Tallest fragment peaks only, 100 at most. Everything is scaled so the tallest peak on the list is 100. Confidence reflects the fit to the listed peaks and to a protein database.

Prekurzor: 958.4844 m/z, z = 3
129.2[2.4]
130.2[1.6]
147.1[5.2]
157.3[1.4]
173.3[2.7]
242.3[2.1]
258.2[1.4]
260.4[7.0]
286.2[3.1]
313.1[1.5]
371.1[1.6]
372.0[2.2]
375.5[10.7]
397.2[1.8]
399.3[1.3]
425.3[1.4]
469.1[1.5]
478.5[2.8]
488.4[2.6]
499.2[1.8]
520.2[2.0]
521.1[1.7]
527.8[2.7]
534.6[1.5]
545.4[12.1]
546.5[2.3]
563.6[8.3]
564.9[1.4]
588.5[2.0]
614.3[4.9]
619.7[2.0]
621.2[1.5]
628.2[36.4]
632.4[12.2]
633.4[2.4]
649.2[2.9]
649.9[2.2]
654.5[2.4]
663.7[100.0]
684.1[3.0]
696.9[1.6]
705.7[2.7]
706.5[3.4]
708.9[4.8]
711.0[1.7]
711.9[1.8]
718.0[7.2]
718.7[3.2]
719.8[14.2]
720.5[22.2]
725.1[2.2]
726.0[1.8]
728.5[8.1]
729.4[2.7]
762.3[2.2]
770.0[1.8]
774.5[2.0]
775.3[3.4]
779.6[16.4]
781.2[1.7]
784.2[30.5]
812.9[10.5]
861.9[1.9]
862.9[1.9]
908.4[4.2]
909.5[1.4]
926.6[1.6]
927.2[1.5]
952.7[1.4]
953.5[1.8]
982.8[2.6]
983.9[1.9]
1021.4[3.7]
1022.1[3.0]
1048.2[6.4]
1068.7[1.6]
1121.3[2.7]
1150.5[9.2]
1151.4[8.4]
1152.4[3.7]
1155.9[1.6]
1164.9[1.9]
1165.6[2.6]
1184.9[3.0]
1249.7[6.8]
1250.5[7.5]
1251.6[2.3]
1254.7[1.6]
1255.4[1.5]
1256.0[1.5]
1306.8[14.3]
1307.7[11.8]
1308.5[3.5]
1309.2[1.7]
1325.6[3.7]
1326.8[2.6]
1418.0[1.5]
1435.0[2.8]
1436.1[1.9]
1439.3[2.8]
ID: SISHYHETLGEALQGVELEFSGLDIK at M+1
Chance of being right: 80%
Other possibilities: anything else, probability 20%
Measured neutral mass: 2872.431 Da (M+1 peak)
Peak identities: 147.1 (y1), 375.5 (y3), 488.4 (y4), 545.4 (y5), 632.4 (y6), 779.6 (y7), 908.4 (y8), 1021.4 (y9), 1150.5 (y10), 1306.8 (y12), 718.0 (y13 2+), 774.5 (y14 2+), 478.5 (b8 2+), 563.6 (b10 2+), 628.2 (b11 2+), 1325.6 (b12), 663.7 (b12 2+), 719.8 (b13 2+), 784.2 (b14 2+), 1121.3 (b20 2+), 129.2 (y1-H2O), 242.3 (y2-H2O), 173.3 (a2), 546.5 (y5 13C), 633.4 (y6 13C), 909.5 (y8 13C), 1151.4 (y10 13C), 1307.7 (y12 13C), 1326.8 (b12 13C)

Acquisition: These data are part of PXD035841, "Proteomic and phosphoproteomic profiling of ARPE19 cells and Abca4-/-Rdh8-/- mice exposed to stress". Organisms in this study: Homo sapiens and Mus musculus. Enzymatic digestion was performed using trypsin. Fragmentation was carried out by HCD, with Orbitrap Fusion Lumos as the instrument. The fragment scans are low resolution (about ±0.5 m/z).